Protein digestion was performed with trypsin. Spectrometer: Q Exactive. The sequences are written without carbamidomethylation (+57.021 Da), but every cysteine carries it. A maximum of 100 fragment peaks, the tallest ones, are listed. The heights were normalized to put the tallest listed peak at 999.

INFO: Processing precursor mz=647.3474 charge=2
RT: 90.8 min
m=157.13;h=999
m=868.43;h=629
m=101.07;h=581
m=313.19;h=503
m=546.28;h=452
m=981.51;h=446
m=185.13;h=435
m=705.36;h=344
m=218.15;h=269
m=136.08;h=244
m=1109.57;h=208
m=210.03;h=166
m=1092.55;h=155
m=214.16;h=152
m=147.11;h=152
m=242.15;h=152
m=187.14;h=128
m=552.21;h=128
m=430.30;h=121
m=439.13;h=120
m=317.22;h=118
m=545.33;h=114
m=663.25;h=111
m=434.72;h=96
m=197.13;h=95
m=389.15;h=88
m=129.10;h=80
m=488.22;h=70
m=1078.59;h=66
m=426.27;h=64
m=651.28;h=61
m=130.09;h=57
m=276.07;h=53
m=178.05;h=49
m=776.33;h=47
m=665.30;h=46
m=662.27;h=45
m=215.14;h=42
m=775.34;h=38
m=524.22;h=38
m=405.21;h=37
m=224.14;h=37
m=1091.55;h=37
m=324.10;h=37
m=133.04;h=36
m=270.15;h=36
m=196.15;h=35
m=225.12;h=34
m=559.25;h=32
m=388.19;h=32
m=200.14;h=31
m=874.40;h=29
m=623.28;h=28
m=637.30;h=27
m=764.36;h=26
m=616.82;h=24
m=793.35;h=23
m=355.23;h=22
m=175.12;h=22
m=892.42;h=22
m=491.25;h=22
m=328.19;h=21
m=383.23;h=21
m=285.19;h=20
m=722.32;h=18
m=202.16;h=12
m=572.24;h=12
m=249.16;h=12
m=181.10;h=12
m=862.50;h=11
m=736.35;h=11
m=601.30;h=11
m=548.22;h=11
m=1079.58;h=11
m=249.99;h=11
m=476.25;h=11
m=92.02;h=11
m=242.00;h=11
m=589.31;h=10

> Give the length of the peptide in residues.
The peptide is 11 residues long.

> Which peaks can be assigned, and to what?
| m/z | ion |
|---|---|
| 147.11 | y(1)+ |
| 218.15 | y(2)+ |
| 317.22 | y(3)+ |
| 430.30 | y(4)+ |
| 545.33 | y(5)+ |
| 705.36 | y(6)+ |
| 868.43 | y(7)+ |
| 434.72 | y(7)++ |
| 981.51 | y(8)+ |
| 1109.57 | y(9)+ |
| 185.13 | b(2)+ |
| 313.19 | b(3)+ |
| 426.27 | b(4)+ |
| 129.10 | y(1)-H2O+ |
| 130.09 | y(1)-NH3+ |
| 200.14 | y(2)-H2O+ |
| 1092.55 | y(9)-NH3+ |
| 546.28 | y(9)-H2O++ |
| 157.13 | a(2)+ |
| 285.19 | a(3)+ |
| 214.16 | int IQ-CO |
| 242.15 | int IQ |
| 276.07 | int CD |
| 324.10 | int YC |
| 328.19 | int DLV |
| 355.23 | int IQL |
| 389.15 | int CDL |
| 405.21 | int QLY |
| 439.13 | int YCD |
| 488.22 | int CDLV |
| 552.21 | int LYCD |
| 101.07 | Q immonium |
| 133.04 | C(cam) immonium |
| 136.08 | Y immonium |

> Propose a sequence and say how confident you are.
{"AIQLYCDLVAK": "99%"}

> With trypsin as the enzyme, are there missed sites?
Missed cleavages: none.

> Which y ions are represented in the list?
y1, y2, y3, y4, y5, y6, y7, y8 and y9.

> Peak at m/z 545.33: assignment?
The peak at m/z 545.33 comes from y(5)+, that is, the last 5 residues (DLVAK), charge 1+.

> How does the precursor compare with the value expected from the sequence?
The mass error is +0.3 ppm, as the calculated m/z is 647.3472.